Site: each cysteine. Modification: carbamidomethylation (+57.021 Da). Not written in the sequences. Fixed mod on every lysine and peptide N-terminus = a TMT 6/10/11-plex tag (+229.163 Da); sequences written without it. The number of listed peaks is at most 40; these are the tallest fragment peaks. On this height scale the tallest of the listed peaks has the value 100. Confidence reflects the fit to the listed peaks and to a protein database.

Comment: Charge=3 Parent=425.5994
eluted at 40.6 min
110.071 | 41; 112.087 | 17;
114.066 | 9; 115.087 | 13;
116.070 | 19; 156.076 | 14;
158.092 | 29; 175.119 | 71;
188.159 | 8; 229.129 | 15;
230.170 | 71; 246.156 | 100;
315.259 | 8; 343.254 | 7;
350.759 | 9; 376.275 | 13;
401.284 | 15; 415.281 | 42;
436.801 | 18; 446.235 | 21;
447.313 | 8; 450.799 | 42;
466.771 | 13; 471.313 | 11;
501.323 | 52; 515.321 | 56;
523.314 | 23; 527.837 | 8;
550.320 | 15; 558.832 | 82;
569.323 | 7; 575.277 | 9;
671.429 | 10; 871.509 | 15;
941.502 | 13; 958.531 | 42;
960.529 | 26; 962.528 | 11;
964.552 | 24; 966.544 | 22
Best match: LKEAEAR
How sure: confident, 99%
Other candidates: none in contention
Mods: only the fixed ones; Chemical formula: C50[13C]8H101N13[15N]2O16; Cleavages seen: 6 of 6; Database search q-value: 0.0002; Neutral mass: 1273.776 Da; Residues the ladder does not order: none
Peak identities: 175.119 [y1] | 246.156 [y2] | 446.235 [y4] | 575.277 [y5] | 466.771 [y6²⁺] | 343.254 [b1] | 350.759 [b2²⁺] | 415.281 [b3²⁺] | 450.799 [b4²⁺] | 515.321 [b5²⁺] | 158.092 [y1-NH3] | 229.129 [y2-NH3] | 315.259 [a1] | 112.087 [R-NH3 immonium] | 230.170 [tag ion]

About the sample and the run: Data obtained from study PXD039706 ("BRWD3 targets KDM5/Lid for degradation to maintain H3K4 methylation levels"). The sample analysed here came from Drosophila melanogaster. Sample conditions: material: embryos; time: 18-24 h after egg laying; extract: anti-HA immunoprecipitation; mixed conditions: BRWD3-HA IP and Oregon-R control IP, 3 replicates each. Digestion enzyme: trypsin. Spectra were acquired by HCD fragmentation; the instrument was Orbitrap Fusion.